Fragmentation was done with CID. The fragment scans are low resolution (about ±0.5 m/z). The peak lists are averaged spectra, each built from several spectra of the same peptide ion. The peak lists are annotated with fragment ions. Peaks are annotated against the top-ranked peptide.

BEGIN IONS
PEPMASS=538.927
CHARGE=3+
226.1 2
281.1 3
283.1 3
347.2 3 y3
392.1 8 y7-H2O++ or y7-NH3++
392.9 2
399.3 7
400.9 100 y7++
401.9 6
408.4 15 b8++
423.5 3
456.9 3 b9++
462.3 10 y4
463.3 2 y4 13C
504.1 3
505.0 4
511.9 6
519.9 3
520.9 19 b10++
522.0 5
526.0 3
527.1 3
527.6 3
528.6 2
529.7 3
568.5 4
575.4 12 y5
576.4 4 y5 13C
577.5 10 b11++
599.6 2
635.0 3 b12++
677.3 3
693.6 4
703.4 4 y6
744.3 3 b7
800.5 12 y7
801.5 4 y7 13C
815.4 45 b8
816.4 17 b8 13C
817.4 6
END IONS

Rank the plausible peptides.
TC(cam)RPDGGAPQLDTAR
Estimated confidence: 99%
Alternatives: n/a

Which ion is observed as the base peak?
m/z 400.9 is identified as y7++, representing the last 7 residues (PQLDTAR), charge 2+.

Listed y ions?
y3, y4, y5, y6 and y7.

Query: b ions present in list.
b7, b8, b9, b10, b11 and b12.

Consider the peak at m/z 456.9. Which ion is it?
The ion b9++ accounts for m/z 456.9: the first 9 residues (TCRPDGGAP), charge 2+.